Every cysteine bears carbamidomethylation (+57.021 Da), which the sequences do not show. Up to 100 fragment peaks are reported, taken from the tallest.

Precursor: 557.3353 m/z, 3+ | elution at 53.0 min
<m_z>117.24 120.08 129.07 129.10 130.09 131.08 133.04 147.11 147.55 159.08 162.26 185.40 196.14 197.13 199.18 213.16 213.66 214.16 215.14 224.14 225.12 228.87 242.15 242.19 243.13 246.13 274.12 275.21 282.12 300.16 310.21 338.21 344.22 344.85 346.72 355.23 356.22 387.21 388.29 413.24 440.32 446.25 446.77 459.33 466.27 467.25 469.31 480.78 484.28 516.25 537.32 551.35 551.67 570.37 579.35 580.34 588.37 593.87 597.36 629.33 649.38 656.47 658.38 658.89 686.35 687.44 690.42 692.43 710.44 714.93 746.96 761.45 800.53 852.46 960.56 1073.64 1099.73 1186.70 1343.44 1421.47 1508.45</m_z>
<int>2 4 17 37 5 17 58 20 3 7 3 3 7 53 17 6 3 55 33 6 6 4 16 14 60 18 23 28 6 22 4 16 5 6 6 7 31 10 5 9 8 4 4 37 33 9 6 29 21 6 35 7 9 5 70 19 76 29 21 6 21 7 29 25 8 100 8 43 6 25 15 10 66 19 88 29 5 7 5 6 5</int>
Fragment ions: 129.10 -> y1-H2O, 130.09 -> y1-NH3, 133.04 -> immonium C(cam), 147.11 -> y1, 213.16 -> internal-IV, 214.16 -> a2, 215.14 -> internal-IE-CO, 224.14 -> b2-H2O, 225.12 -> b2-NH3, 242.15 -> b2, 242.19 -> internal-LK, 243.13 -> internal-IE, 246.13 -> internal-LC-CO, 274.12 -> internal-LC, 275.21 -> y2, 300.16 -> internal-VEA, 338.21 -> b3-NH3, 344.22 -> y6++, 355.23 -> b3, 356.22 -> internal-IIE, 387.21 -> internal-LLC, 388.29 -> y3, 413.24 -> internal-IVEA, 459.33 -> y4, 466.27 -> b4-H2O, 467.25 -> b4-NH3, 480.78 -> y8++, 484.28 -> b4, 516.25 -> internal-ELLC, 537.32 -> y9++, 551.67 -> parent-NH3+++, 570.37 -> y5-H2O, 579.35 -> b5-H2O, 580.34 -> b5-NH3, 588.37 -> y5, 593.87 -> y10++, 597.36 -> b5, 649.38 -> y11-H2O++, 658.38 -> y11++, 687.44 -> y6, 692.43 -> b6-H2O, 710.44 -> b6, 714.93 -> y12++, 800.53 -> y7, 852.46 -> b7-H2O, 960.56 -> y8, 1073.64 -> y9
Top candidate: QIIELLCIVEALKK, very high
Chemical formula: C76H136N18O21S
Monoisotopic mass: 1668.9848 Da
Error: -0.4 ppm
Intensity explained: 81%
Cleavages seen: 12 of 13
Organism: Homo sapiens
Neutral mass: 1668.984 Da
Stretches of unproven order: Q1-I2

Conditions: This one is from Homo sapiens. Recorded for this sample: run type: fraction series; strain: Hep3B; material: cells; health: hepatocellular carcinoma; method: Q Exactive, data-dependent LC-MS/MS; fraction: fraction 20. Acquired with HCD fragmentation.